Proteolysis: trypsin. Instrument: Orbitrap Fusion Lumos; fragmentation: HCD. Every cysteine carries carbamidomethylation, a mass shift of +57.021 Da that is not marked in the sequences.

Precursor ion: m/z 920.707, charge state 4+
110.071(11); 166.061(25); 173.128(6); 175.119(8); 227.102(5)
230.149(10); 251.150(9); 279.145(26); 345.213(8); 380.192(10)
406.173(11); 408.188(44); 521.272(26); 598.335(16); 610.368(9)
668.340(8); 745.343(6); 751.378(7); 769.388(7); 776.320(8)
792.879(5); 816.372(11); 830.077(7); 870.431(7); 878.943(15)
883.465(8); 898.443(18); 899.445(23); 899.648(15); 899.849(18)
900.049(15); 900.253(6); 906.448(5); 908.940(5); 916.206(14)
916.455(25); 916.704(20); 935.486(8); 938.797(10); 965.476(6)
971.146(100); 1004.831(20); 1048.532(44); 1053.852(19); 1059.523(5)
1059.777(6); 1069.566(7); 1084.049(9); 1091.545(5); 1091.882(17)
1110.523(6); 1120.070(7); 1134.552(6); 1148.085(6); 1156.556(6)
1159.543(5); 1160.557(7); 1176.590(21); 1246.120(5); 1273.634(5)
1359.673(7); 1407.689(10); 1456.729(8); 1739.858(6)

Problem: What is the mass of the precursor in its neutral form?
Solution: That works out to 3678.799 Da: (m/z − 1.00728) × 4.

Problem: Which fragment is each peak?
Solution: 175.119 y(1) +R; 598.335 y(4) +FYL; 898.443 y(8); 1110.523 y(10) +PD; 878.943 y(16)(2+); 935.486 y(17)(2+) +L; 1048.532 y(19)(2+) +PE; 1084.049 y(20)(2+) +A; 1148.085 y(22)(2+) +GA; 1176.590 y(23)(2+) +G; 1273.634 y(25)(2+) +GH; 906.448 y(28)(3+) +GGG; 1407.689 y(29)(2+) +P; 938.797 y(29)(3+); 971.146 y(30)(3+) +P; 1004.831 y(31)(3+) +T; 1053.852 y(32)(3+) +F; 1091.545 y(33)(3+) +I; 166.061 b(1) +[Formyl]-H; 279.145 b(2) +L; 408.188 b(3) +E; 521.272 b(4) +I; 668.340 b(5) +F; 769.388 b(6) +T; 1134.552 b(11); 792.879 b(17)(2+); 1059.523 b(22)(2+); 1739.858 y(16)-NH3; 870.431 y(16)-NH3(2+); 751.378 b(6)-H2O; 251.150 a(2); 380.192 a(3); 916.206 parent-H2O(4+); 916.455 parent-NH3(4+); 227.102 PE internal; 110.071 imm H; 916.704 parent-NH3(4+) 13C; 1091.882 y(33)(3+) 13C

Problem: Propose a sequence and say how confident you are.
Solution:
1. [Formyl]-HLEIFTPPGGGGHGGAAPELPPAQPRPDAGGDFYLR (confidence 0.90)

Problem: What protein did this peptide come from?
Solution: Forkhead box protein K2 (FOXK2, Q01167), residues 79 to 114.

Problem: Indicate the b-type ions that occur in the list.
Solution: b1, b2, b3, b4, b5, b6, b11, b17 and b22.

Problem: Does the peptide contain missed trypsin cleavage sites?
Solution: Missed sites: 0.